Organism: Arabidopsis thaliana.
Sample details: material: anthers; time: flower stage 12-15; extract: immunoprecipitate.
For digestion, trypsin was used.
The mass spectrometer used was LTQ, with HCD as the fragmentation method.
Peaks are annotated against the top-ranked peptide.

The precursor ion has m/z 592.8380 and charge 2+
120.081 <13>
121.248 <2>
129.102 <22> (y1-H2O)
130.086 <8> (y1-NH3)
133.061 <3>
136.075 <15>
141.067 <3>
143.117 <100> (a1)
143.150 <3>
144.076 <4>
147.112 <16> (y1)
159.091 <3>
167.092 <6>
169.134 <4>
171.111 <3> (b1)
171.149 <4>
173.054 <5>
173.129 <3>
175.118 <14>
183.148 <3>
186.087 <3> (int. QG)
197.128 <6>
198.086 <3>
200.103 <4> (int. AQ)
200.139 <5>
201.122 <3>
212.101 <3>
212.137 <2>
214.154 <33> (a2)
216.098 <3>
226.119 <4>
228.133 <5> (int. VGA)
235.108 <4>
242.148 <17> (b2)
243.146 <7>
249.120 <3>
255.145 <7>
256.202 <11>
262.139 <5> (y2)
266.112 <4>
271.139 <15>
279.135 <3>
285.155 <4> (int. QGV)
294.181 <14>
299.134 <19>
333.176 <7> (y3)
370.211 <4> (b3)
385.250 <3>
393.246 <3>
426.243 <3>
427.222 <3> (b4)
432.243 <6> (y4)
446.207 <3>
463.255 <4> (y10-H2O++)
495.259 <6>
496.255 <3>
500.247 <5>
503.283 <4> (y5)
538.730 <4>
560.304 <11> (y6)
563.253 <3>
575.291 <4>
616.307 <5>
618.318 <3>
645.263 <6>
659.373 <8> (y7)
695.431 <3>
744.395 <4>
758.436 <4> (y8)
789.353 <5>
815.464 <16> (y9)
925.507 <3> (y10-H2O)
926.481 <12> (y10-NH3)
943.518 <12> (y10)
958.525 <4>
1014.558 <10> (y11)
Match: (+57.02)-IAQGVVGAVADK
Confidence: 0.85
Modifications: carbamidomethylation on the N-terminus
Precursor mass error: +4.5 ppm
Share of listed intensity explained: 55%
Precursor neutral mass: 1183.661 Da